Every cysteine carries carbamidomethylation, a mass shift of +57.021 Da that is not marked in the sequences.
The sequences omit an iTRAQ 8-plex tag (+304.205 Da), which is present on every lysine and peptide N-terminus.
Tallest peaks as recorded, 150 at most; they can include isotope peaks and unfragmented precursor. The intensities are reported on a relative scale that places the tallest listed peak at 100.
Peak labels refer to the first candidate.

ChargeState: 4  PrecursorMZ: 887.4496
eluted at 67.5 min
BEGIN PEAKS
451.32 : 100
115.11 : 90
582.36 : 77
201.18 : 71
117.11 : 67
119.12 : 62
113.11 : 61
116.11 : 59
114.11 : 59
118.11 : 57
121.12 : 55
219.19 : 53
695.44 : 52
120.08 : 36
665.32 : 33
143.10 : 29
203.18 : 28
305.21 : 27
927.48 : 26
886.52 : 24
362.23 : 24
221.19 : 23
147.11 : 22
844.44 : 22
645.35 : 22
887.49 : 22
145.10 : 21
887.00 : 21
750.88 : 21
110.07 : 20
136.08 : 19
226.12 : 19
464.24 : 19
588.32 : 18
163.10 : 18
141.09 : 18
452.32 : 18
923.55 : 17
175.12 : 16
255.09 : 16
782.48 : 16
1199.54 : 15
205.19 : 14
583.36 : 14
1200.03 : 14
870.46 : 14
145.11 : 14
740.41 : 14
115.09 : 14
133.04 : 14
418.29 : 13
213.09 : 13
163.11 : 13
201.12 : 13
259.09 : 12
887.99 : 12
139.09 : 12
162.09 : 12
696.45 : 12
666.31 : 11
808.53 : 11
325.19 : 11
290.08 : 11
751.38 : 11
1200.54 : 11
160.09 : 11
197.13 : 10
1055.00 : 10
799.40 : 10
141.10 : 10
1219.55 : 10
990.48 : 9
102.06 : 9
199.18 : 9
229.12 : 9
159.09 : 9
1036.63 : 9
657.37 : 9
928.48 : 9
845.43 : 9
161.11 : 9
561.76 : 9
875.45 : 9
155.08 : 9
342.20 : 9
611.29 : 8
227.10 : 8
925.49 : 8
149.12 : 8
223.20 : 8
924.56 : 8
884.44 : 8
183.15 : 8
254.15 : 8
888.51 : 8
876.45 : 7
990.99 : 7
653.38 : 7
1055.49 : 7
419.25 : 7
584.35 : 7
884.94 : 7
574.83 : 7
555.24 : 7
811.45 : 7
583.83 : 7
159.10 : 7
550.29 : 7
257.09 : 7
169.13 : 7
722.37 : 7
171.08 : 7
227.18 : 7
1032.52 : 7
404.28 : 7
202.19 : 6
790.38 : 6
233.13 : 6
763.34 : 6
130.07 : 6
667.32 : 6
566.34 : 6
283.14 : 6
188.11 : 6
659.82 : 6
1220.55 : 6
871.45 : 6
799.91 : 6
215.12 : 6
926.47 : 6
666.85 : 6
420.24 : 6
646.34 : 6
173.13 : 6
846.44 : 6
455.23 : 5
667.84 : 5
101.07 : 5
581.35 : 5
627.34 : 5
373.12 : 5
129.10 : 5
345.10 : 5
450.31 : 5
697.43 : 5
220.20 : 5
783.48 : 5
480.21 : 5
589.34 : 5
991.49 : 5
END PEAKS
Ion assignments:
451.32,y1 +K
582.36,y2 +M
695.44,y3 +I
808.53,y4 +I
923.55,y5 +D
1036.63,y6 +L
362.23,b1 +G
588.32,b3 +PE
645.35,b4 +G
870.46,b6 +PQ
927.48,b7 +G
722.37,b12(2+)
750.88,b13(2+) +G
799.40,b14(2+) +P
884.44,b16(2+) +P[Oxidation]G
990.48,b18(2+) +PD
1055.00,b19(2+) +E
1199.54,b21(2+) +CE
627.34,b4-18
283.14,internal GPQ
342.20,internal ILD
480.21,internal PP[Oxidation]GPD
101.07,Imm-Q
102.06,Imm-E
110.07,Imm-H
133.04,Imm-C(cam)
305.21,tag ion
113.11,reporter
114.11,reporter
115.11,reporter
116.11,reporter
117.11,reporter
118.11,reporter
119.12,reporter
121.12,reporter
452.32,y1 iso1
583.36,y2 iso1
696.45,y3 iso1
751.38,b13(2+) iso1
799.91,b14(2+) iso1
884.94,b16(2+) iso1
924.56,y5 iso1
928.48,b7 iso1
990.99,b18(2+) iso1
991.49,b18(2+) iso2
Sequence: GPEGPQGPPGHQGPP[Oxidation]GPDECEILDIIMK, 70%

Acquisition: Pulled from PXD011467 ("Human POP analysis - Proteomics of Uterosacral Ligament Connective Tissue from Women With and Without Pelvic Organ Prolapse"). Source organism: Homo sapiens. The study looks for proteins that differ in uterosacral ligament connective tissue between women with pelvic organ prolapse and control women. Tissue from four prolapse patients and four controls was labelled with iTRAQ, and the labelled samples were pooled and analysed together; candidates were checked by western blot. Recorded for this sample: material: uterosacral ligament connective tissue. enzyme=trypsin. What were the spectra measured on? Q Exactive.